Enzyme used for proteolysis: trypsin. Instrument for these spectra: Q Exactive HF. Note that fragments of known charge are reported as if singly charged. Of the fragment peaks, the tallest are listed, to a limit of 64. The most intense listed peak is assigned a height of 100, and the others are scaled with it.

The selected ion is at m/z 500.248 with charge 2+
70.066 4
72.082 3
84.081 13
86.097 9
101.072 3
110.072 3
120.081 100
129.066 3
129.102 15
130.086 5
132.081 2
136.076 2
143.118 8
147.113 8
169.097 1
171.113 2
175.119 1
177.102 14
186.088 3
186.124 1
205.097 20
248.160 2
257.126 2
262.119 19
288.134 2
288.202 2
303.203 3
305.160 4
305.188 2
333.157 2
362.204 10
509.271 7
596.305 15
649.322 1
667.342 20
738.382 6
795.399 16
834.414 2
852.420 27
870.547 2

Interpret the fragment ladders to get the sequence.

The 2+ precursor at m/z 500.248 corresponds to a neutral mass of 998.481 Da.

We read the y series from the C-terminus, starting from water plus a proton (19.018):
y1 147.113: +128.095 = K
y2 248.160: +101.047 = T
y(n) 362.204: +114.044 = perhaps N, or G + G
y(n) 509.271: +147.067 = F
y(n) 596.305: +87.034 = S
y(n) 667.342: +71.037 = A
y(n) 738.382: +71.040 = A
y(n) 795.399: +57.017 = G
y(n) 852.420: +57.021 = G
MH+ minus the last y ion: 147.07 = F

The b ladder begins at 1.007 (a proton) and is read from the N-terminus:
b2 205.097: +204.090 = a gap that fits F + G (order open)
b3 262.119: +57.022 = G
b4 333.157: +71.038 = A

Putting the steps together: FGGAASF[114.044 Da]TK. This is not a full sequence.

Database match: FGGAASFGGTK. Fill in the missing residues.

114.044: GG, 114.043 by calculation
Total: 998.482 Da calculated, 998.481 Da from the precursor.

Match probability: 0.99
Assignments: 147.113 y1 +K, 248.160 y2 +T, 362.204 y4 +GG, 509.271 y5 +F, 596.305 y6 +S, 667.342 y7 +A, 738.382 y8 +A, 795.399 y9 +G, 852.420 y10 +G, 205.097 b2 +FG, 262.119 b3 +G, 333.157 b4 +A, 129.102 y1-H2O, 130.086 y1-NH3, 834.414 y10-H2O, 177.102 a2, 305.160 a4, 101.072 internal GA-CO, 129.066 internal GA, 186.088 internal GGA, 257.126 internal GGAA, 84.081 immonium K-NH3, 120.081 immonium F